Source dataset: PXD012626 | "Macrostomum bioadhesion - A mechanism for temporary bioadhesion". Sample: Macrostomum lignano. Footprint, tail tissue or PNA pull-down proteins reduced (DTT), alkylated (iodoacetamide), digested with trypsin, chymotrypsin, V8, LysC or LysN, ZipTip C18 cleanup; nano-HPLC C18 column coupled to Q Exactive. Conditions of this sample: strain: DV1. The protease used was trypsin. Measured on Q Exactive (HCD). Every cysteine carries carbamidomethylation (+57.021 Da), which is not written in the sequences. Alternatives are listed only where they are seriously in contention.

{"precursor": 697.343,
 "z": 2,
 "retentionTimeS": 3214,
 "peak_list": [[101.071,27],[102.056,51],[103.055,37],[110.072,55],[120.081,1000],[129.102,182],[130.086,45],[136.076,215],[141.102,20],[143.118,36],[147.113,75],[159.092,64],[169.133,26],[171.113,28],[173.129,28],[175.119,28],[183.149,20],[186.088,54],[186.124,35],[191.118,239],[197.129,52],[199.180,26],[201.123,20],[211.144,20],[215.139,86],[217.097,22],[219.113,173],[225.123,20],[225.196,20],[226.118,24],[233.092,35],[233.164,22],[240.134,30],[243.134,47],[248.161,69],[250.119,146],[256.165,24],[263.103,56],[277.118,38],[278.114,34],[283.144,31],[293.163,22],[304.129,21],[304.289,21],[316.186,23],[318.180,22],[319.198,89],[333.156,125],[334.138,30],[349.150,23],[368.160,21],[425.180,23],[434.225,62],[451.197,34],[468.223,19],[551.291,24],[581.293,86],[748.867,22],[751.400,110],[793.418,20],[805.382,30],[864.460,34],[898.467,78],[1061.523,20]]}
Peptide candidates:
* FANYFGIFDATK - very strong, 99%
Formula: C68H92N14O18
Calculated mass: 1392.6714 Da
Share of listed intensity explained: 72%
Bonds covered: 9 of 11
Residues the ladder does not order: F1-A2, G6-I7
Fragment annotation: {"y1": 147.113, "y2": 248.161, "y3": 319.198, "y4": 434.225, "y5": 581.293, "y7": 751.400, "y8": 898.467, "y9": 1061.523, "b2": 219.113, "b3": 333.156, "y1-H2O": 129.102, "y1-NH3": 130.086, "a2": 191.118, "int(GI-CO)": 143.118, "int(GI)": 171.113, "int(AN)": 186.088, "int(NY-CO)": 250.119, "int(FD)": 263.103, "int(NY)": 278.114, "int(FGI)": 318.180, "int(FDA)": 334.138, "int(ANY)": 349.150, "int(YFG)": 368.160, "int(NYF)": 425.180, "Imm-F": 120.081, "Imm-Y": 136.076}